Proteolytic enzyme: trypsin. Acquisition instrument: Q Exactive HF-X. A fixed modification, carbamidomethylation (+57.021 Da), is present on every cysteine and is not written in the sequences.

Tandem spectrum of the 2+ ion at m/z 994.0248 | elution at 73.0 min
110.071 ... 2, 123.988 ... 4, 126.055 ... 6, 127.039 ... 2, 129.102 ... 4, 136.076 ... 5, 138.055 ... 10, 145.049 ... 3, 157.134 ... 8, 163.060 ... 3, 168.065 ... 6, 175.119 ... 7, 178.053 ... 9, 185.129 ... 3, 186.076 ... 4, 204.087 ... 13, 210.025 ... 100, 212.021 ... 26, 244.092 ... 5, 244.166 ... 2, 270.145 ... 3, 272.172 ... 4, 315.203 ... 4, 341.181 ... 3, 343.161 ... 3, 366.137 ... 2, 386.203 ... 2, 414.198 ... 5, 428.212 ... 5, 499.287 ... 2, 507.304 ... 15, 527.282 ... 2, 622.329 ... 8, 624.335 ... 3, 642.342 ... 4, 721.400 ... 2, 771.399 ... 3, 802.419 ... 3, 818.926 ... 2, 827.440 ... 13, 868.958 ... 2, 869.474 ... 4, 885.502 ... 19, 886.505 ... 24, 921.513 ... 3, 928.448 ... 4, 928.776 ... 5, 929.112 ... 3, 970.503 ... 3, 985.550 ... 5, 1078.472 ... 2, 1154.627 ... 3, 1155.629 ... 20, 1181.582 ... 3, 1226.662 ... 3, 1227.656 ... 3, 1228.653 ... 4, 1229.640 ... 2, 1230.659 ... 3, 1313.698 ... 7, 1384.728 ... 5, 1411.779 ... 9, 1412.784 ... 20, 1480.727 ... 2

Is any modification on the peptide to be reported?
Yes. Modification(s): deamidation on N15.

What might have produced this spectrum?
#1 IGYPTAASAPHSIVN[Deamidated]GFKR (0.99)

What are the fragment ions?
y1 175.119
y4 507.304
y5 622.329
y6 721.400
y8 921.513
y10 1155.629
y11 1226.662
y12 1313.698
y13 1384.728
y16 2+ 827.440
b15 1480.727
y16-NH3 2+ 818.926
int. PTA 270.145
int. PTAA 341.181
int. PTAAS 428.212
immonium H 110.071
immonium Y 136.076
y11 isotope 1227.656
y11 2nd isotope 1228.653

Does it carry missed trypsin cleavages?
It contains 1, located after K18.

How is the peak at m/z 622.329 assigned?
You are looking at y5 at m/z 622.329, which corresponds to the last 5 residues (NGFKR), charge 1+.